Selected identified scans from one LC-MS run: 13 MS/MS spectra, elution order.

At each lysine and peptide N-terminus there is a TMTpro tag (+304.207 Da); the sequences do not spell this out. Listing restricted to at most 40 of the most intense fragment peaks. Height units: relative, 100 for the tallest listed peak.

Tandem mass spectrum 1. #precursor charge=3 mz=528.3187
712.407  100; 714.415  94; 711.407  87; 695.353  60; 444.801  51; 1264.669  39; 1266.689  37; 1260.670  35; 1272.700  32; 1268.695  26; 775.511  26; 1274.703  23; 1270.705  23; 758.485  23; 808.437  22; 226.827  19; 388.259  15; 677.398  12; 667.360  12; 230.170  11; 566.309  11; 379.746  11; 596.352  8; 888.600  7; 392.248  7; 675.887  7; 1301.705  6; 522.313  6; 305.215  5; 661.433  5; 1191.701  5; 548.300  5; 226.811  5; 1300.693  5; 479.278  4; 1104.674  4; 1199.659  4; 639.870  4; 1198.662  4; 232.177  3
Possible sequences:
  SSSEIPAKR [confident]
Precursor mass error: +0.5 ppm
Matched intensity: 33%
Marked peaks: 305.215 -> tag ion, 379.746 -> y4-NH3++, 388.259 -> y4++, 392.248 -> b1, 444.801 -> y5++, 479.278 -> b2, 522.313 -> precursor-H2O+++, 548.300 -> b3-H2O, 566.309 -> b3, 596.352 -> y8++, 661.433 -> y3-NH3, 667.360 -> a4, 695.353 -> b4, 758.485 -> y4-NH3, 775.511 -> y4, 808.437 -> b5, 888.600 -> y5, 1104.674 -> y7, 1191.701 -> y8

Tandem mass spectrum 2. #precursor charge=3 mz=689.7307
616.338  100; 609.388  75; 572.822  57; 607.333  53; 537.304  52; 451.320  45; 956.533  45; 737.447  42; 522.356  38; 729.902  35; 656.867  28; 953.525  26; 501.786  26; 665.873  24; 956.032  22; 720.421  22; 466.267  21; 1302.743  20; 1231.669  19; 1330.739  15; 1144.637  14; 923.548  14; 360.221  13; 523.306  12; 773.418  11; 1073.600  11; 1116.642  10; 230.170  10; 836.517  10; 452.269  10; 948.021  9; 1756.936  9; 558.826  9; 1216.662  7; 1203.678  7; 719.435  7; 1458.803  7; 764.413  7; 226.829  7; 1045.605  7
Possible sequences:
  RLNNEAAASVQSAK [confident]
Precursor mass error: -1.3 ppm
Matched intensity: 83%
Marked peaks: 360.221 -> y4-H2O++, 451.320 -> y1, 466.267 -> b5++, 501.786 -> b6++, 522.356 -> y2, 537.304 -> b7++, 572.822 -> b8++, 607.333 -> b9-H2O++, 609.388 -> y3, 616.338 -> b9++, 656.867 -> b10-H2O++, 665.873 -> b10++, 719.435 -> y4-H2O, 720.421 -> y4-NH3, 729.902 -> b11++, 737.447 -> y4, 764.413 -> b12-H2O++, 773.418 -> b12++, 836.517 -> y5, 923.548 -> y6, 1045.605 -> a7, 1073.600 -> b7, 1116.642 -> a8, 1144.637 -> b8, 1203.678 -> a9, 1231.669 -> b9, 1302.743 -> a10, 1330.739 -> b10, 1458.803 -> b11

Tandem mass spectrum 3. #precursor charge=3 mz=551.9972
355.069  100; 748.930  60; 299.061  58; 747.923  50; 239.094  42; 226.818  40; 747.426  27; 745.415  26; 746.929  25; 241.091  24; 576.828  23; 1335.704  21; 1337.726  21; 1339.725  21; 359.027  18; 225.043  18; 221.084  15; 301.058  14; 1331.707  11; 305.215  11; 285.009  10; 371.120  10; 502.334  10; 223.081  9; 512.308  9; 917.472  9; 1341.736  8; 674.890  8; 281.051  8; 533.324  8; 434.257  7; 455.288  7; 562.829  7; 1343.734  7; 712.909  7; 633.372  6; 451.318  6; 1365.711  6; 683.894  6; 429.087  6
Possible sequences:
  KGDNEITIR [fairly confident]
Precursor mass error: -0.5 ppm
Matched intensity: 15%
Marked peaks: 305.215 -> tag ion, 455.288 -> b3++, 502.334 -> y4, 512.308 -> b4++, 576.828 -> b5++, 633.372 -> b6++, 674.890 -> b7-H2O++, 683.894 -> b7++, 745.415 -> y6, 917.472 -> y8

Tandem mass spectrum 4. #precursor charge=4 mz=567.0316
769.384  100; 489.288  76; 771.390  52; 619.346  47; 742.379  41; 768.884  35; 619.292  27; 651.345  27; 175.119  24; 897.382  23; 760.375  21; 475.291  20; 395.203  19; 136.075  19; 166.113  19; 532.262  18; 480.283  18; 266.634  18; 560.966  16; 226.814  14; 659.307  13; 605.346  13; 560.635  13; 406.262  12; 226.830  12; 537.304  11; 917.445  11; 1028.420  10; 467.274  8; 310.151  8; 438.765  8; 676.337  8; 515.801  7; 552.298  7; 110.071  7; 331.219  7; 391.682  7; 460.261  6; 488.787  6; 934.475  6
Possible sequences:
  RTQVSTPYMDYSHGYR [confident]
Precursor mass error: +0.2 ppm
Matched intensity: 45%
Marked peaks: 110.071 -> H immonium, 136.075 -> Y immonium, 175.119 -> y1, 266.634 -> y4++, 310.151 -> y5++, 391.682 -> y6++, 395.203 -> y3, 438.765 -> b5++, 480.283 -> b6-H2O++, 489.288 -> b6++, 532.262 -> y4, 619.292 -> y5, 619.346 -> b8++, 742.379 -> b10++, 897.382 -> y7, 1028.420 -> y8

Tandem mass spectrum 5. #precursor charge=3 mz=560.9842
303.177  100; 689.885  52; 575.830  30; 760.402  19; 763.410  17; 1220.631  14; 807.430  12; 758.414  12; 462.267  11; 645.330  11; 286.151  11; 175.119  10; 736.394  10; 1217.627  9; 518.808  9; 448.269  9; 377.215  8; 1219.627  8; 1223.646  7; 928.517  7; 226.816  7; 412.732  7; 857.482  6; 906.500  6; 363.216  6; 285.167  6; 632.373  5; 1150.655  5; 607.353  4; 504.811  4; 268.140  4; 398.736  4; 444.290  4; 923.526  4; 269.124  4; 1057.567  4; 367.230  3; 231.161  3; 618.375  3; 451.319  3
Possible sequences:
  RYEAVLNLDQR [confident]
Precursor mass error: +1.7 ppm
Matched intensity: 76%
Marked peaks: 175.119 -> y1, 231.161 -> b1++, 285.167 -> y2-H2O, 286.151 -> y2-NH3, 303.177 -> y2, 377.215 -> b3++, 412.732 -> b4++, 462.267 -> b5++, 518.808 -> b6++, 575.830 -> b7++, 607.353 -> b2-NH3, 632.373 -> b8++, 645.330 -> y5, 689.885 -> b9++, 736.394 -> b3-NH3, 758.414 -> y6, 807.430 -> b4-NH3, 857.482 -> y7, 906.500 -> b5-NH3, 923.526 -> b5, 928.517 -> y8, 1057.567 -> y9, 1150.655 -> b7, 1220.631 -> y10

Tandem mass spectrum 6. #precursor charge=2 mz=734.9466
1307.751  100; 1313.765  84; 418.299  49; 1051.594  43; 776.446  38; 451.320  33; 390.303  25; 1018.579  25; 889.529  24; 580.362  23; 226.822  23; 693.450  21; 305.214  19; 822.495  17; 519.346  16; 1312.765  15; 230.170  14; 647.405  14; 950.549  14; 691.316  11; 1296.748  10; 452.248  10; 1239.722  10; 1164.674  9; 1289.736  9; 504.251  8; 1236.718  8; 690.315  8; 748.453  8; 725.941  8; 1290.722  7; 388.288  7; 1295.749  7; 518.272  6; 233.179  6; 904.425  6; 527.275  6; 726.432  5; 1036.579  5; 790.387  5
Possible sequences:
  ITQELEK [confident]
Precursor mass error: -0.5 ppm
Matched intensity: 51%
Marked peaks: 305.214 -> tag ion, 390.303 -> a1, 418.299 -> b1, 451.320 -> y1, 519.346 -> b2, 580.362 -> y2, 647.405 -> b3, 693.450 -> y3, 725.941 -> precursor-H2O++, 726.432 -> precursor-NH3++, 748.453 -> a4, 776.446 -> b4, 822.495 -> y4, 889.529 -> b5, 950.549 -> y5, 1018.579 -> b6, 1051.594 -> y6

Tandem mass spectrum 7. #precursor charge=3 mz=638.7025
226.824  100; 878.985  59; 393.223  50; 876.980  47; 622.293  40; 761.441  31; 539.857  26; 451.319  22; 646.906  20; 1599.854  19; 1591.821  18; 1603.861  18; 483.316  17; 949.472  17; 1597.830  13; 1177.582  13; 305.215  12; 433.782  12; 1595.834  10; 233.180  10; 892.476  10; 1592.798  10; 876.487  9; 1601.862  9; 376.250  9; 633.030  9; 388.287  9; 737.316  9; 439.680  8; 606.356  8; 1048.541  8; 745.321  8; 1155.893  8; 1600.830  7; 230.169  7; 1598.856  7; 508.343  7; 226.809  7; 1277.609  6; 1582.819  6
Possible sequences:
  KEVLVDNDFAR [confident]
Precursor mass error: -0.6 ppm
Matched intensity: 37%
Marked peaks: 305.215 -> tag ion, 393.223 -> y3, 433.782 -> b2++, 483.316 -> b3++, 539.857 -> b4++, 622.293 -> y5, 633.030 -> precursor-NH3+++, 646.906 -> b6++, 737.316 -> y6, 761.441 -> b8++, 949.472 -> y8, 1048.541 -> y9, 1177.582 -> y10

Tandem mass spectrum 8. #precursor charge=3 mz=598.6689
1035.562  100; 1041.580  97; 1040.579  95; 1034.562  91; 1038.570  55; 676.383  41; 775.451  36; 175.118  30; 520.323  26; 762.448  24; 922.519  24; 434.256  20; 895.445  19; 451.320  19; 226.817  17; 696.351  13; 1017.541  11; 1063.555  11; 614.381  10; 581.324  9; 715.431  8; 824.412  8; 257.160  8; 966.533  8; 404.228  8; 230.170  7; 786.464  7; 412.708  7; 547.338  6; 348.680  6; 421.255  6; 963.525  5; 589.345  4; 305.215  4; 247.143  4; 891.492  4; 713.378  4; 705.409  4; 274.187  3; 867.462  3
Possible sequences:
  EFDQALATYK [fairly confident]
Precursor mass error: -0.4 ppm
Matched intensity: 14%
Marked peaks: 305.215 -> tag ion, 434.256 -> b1, 451.320 -> y1, 581.324 -> b2, 614.381 -> y2, 696.351 -> b3, 715.431 -> y3, 786.464 -> y4, 824.412 -> b4, 895.445 -> b5
Probable co-eluting peptide: ELEVFVR (2+, m/z 598.35): 175.118 -> y1, 274.187 -> y2, 421.255 -> y3, 520.323 -> y4, 547.338 -> b2, 676.383 -> b3, 762.448 -> y6, 775.451 -> b4, 922.519 -> b5

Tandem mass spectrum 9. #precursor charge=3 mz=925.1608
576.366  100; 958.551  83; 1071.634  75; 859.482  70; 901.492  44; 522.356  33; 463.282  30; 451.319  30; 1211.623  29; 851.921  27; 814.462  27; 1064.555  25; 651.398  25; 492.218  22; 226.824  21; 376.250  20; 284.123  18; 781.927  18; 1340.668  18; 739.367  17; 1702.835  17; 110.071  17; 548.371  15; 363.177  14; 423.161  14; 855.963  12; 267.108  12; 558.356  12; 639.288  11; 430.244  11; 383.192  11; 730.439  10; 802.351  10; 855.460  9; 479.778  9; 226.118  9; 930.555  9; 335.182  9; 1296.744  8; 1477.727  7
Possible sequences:
  ASLPGEVIPQHEFYSYEAK [confident]
Precursor mass error: -0.5 ppm
Matched intensity: 93%
Marked peaks: 110.071 -> H immonium, 226.118 -> internal PQ, 267.108 -> internal HE, 284.123 -> internal PGE, 363.177 -> internal PQH, 376.250 -> b1, 383.192 -> internal PGEV, 451.319 -> y1, 463.282 -> b2, 492.218 -> internal PQHE, 522.356 -> y2, 548.371 -> a3, 558.356 -> b3-H2O, 576.366 -> b3, 639.288 -> internal PQHEF, 651.398 -> y3, 730.439 -> b5, 739.367 -> y9++, 781.927 -> b12++, 802.351 -> internal PQHEFY, 814.462 -> y4, 851.921 -> y11++, 855.460 -> b13++, 855.963 -> b13++ isotope, 859.482 -> b6, 901.492 -> y5, 930.555 -> a7, 958.551 -> b7, 1064.555 -> y6, 1071.634 -> b8, 1211.623 -> y7, 1296.744 -> b10, 1340.668 -> y8, 1477.727 -> y9, 1702.835 -> y11

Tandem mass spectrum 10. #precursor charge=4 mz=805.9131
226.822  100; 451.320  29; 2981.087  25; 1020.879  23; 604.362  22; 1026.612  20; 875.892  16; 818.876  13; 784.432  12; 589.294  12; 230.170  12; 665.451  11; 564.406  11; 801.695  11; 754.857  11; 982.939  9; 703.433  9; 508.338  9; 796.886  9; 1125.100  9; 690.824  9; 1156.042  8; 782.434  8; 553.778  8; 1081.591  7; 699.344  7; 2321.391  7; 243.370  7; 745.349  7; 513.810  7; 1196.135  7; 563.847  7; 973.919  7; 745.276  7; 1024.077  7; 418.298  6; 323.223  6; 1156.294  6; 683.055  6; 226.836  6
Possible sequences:
  LSHEDGYASDQENMTLVPTYTLK [fairly confident]
Precursor mass error: -0.7 ppm
Matched intensity: 32%
Marked peaks: 418.298 -> b1, 451.320 -> y1, 513.810 -> y6++, 553.778 -> b7++, 564.406 -> y2, 589.294 -> b8++, 665.451 -> y3, 745.349 -> b11-H2O++, 784.432 -> y11-NH3++, 818.876 -> b12++, 875.892 -> b13++, 982.939 -> b15-H2O++, 1026.612 -> y6

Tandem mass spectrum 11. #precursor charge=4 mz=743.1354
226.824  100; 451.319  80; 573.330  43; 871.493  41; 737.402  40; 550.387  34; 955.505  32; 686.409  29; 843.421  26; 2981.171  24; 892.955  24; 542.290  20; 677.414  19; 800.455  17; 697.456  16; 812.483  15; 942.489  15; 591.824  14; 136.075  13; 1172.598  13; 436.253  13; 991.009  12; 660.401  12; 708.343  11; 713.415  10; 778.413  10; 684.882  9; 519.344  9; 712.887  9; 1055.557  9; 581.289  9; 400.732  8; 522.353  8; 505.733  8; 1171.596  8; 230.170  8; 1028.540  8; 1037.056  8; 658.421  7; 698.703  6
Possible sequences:
  TISAYDMVVSDDIYGKEQNGR [fairly confident]
Precursor mass error: +0.9 ppm
Matched intensity: 18%
Marked peaks: 136.075 -> Y immonium, 519.344 -> b2, 677.414 -> b4, 684.882 -> y9++, 843.421 -> y12++, 892.955 -> y13++, 942.489 -> y14++, 955.505 -> b6

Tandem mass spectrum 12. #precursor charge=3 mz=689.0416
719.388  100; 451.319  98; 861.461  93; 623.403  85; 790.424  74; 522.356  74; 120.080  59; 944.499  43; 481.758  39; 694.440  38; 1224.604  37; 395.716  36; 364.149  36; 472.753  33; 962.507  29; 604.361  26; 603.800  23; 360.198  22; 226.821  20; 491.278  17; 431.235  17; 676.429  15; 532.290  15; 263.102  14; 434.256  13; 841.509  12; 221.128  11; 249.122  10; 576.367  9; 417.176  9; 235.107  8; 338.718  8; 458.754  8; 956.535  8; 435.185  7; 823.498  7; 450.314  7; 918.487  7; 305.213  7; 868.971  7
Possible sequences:
  EGIDAATFDFATAK [confident]
Precursor mass error: +0.2 ppm
Matched intensity: 79%
Marked peaks: 120.080 -> F immonium, 221.128 -> internal TF-CO, 235.107 -> internal FD-CO, 249.122 -> internal TF, 263.102 -> internal FD, 305.213 -> tag ion, 338.718 -> y4-H2O++, 364.149 -> internal TFD, 434.256 -> b1, 435.185 -> internal ATFD, 451.319 -> y1, 491.278 -> b2, 522.356 -> y2, 576.367 -> a3, 604.361 -> b3, 623.403 -> y3, 676.429 -> y4-H2O, 694.440 -> y4, 719.388 -> b4, 790.424 -> b5, 823.498 -> y5-H2O, 841.509 -> y5, 861.461 -> b6, 944.499 -> b7-H2O, 956.535 -> y6, 962.507 -> b7, 1224.604 -> b9

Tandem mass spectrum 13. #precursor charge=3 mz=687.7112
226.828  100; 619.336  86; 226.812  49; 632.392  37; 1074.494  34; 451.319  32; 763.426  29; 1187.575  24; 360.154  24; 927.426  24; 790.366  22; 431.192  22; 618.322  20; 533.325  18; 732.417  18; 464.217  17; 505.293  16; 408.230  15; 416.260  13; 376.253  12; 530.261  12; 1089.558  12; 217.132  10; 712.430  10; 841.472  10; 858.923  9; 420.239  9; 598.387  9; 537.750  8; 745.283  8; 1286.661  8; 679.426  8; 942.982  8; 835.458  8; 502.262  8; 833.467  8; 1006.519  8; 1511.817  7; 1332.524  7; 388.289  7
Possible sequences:
  DIVMNETLENFK [confident]
Precursor mass error: +0.4 ppm
Matched intensity: 22%
Marked peaks: 420.239 -> b1, 451.319 -> y1, 533.325 -> b2, 598.387 -> y2, 632.392 -> b3, 712.430 -> y3, 763.426 -> b4, 841.472 -> y4, 1006.519 -> b6, 1089.558 -> b7-H2O
Probable co-eluting peptide: AENITAQPFDAVIFHGDSDQLR (4+, m/z 687.85): 416.260 -> y3, 505.293 -> b2, 618.322 -> y5, 619.336 -> b3, 732.417 -> b4, 790.366 -> y7, 833.467 -> b5, 927.426 -> y8, 1074.494 -> y9, 1187.575 -> y10

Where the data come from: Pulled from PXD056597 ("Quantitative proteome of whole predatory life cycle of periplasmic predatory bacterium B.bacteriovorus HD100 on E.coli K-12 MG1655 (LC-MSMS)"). This one is from Bdellovibrio bacteriovorus HD100. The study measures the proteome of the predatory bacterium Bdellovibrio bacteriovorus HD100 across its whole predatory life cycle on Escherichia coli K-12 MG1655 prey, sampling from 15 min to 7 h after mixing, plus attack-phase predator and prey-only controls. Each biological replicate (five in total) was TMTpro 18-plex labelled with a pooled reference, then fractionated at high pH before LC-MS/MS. Recorded for this sample: strain: HD100 and K-12 MG1655; material: cell pellet; genotype: wild type; medium: Ca/HEPES buffer. Proteolysis was carried out with trypsin. The experiment used Orbitrap Fusion Lumos as its mass spectrometer.